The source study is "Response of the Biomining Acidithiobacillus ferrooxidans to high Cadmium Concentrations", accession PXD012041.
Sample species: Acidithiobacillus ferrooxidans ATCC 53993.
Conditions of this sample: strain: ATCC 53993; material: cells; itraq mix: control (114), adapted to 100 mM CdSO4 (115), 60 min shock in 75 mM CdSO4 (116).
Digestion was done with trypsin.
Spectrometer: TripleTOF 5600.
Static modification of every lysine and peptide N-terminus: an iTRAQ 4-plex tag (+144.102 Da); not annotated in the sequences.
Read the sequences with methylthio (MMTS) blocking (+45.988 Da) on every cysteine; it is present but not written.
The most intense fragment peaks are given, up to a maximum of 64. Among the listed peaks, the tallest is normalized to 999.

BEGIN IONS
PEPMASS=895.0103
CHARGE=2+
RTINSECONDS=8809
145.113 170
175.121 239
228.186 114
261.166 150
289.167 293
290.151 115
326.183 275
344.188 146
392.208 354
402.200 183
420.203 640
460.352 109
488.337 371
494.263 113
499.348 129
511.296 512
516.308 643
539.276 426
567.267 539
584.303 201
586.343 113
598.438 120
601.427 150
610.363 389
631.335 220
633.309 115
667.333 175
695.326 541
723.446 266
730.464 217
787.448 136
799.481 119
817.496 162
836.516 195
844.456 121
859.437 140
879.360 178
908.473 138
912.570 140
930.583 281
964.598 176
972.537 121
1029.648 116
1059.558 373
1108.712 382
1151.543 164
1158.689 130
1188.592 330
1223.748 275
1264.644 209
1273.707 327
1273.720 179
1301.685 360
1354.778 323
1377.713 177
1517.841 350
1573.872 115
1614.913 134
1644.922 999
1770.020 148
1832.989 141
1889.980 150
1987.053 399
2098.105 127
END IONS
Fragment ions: 175.12 y1, 290.15 y2, 516.31 y4, 631.34 y5, 859.44 y7, 972.54 y8, 1059.56 y9, 1188.59 y10, 1301.69 y11, 1573.87 y12, 787.45 y12^2+, 488.34 b2, 601.43 b3, 730.46 b4, 817.50 b5, 930.58 b6, 1029.65 b7, 1158.69 b8, 1273.72 b9, 1614.91 b12, 799.48 b5-H2O, 912.57 b6-H2O, 460.35 a2
Candidate: AKLESLVEDLIDR
Assignment confidence: possible, 50%
Competing matches: AKLESLVEDIIDR (possible, 50%)
The sequence fits with Ile and with Leu.